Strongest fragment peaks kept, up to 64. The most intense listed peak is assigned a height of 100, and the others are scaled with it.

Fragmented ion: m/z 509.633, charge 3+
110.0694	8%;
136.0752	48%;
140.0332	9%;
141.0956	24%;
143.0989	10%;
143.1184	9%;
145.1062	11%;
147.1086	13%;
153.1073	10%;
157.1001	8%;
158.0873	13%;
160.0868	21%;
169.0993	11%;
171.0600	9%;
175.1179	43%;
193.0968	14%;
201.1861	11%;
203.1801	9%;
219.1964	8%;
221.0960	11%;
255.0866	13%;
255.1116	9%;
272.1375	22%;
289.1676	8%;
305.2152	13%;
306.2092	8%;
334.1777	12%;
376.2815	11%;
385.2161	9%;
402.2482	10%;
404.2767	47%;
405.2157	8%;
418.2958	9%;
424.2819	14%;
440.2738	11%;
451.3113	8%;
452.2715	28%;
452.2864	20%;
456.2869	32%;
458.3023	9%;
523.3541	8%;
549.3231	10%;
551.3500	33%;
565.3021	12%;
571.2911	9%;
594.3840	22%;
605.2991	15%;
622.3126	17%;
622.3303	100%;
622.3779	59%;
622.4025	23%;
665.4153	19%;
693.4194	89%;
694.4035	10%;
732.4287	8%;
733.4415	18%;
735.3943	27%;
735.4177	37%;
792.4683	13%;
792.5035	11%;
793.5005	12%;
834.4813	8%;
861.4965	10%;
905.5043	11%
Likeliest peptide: [iTRAQ8plex]-FGIAVLGYLNR
Probability: 0.99
Modified residues: an iTRAQ 8-plex tag on the N-terminus
Formula: C65[13C]7H115N18[15N]O17
Intensity explained: 46%
Cleavages seen: 9 of 10
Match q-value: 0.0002
Source protein: Integrin alpha-2 (Itga2, Q62469)
Organism: Mus musculus
Annotation:
110.0694	8% (unassigned);
136.0752	48% (imm. Y);
140.0332	9% (unassigned);
141.0956	24% (unassigned);
143.0989	10% (unassigned);
143.1184	9% (unassigned);
145.1062	11% (unassigned);
147.1086	13% (unassigned);
153.1073	10% (unassigned);
157.1001	8% (unassigned);
158.0873	13% (unassigned);
160.0868	21% (unassigned);
169.0993	11% (unassigned);
171.0600	9% (unassigned);
175.1179	43% (y1);
193.0968	14% (unassigned);
201.1861	11% (unassigned);
203.1801	9% (unassigned);
219.1964	8% (unassigned);
221.0960	11% (unassigned);
255.0866	13% (unassigned);
255.1116	9% (unassigned);
272.1375	22% (y2-17);
289.1676	8% (y2);
305.2152	13% (unassigned);
306.2092	8% (unassigned);
334.1777	12% (int(LGY));
376.2815	11% (unassigned);
385.2161	9% (y3-17);
402.2482	10% (y3);
404.2767	47% (unassigned);
405.2157	8% (unassigned);
418.2958	9% (unassigned);
424.2819	14% (a1);
440.2738	11% (unassigned);
451.3113	8% (unassigned);
452.2715	28% (unassigned);
452.2864	20% (b1);
456.2869	32% (unassigned);
458.3023	9% (unassigned);
523.3541	8% (unassigned);
549.3231	10% (unassigned);
551.3500	33% (unassigned);
565.3021	12% (y4);
571.2911	9% (unassigned);
594.3840	22% (a3);
605.2991	15% (y5-17);
622.3126	17% (unassigned);
622.3303	100% (y5);
622.3779	59% (b3);
622.4025	23% (unassigned);
665.4153	19% (unassigned);
693.4194	89% (b4);
694.4035	10% (unassigned);
732.4287	8% (unassigned);
733.4415	18% (unassigned);
735.3943	27% (unassigned);
735.4177	37% (y6);
792.4683	13% (unassigned);
792.5035	11% (b5);
793.5005	12% (unassigned);
834.4813	8% (y7);
861.4965	10% (unassigned);
905.5043	11% (y8)

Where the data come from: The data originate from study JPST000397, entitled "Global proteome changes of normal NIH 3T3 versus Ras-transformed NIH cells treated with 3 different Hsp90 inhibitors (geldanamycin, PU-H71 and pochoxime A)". Sample: Mus musculus. Sample conditions: material: cultured fibroblast cells; time: 24 h treatment; medium: DMEM with 10% fetal bovine serum; mixed in run: normal NIH-3T3 and Ras-transformed NIH-3T3 cells treated with vehicle (DMSO), geldanamycin, PU-H71 or pochoxime A. Proteins were digested with trypsin. Source instrument: TripleTOF 5600.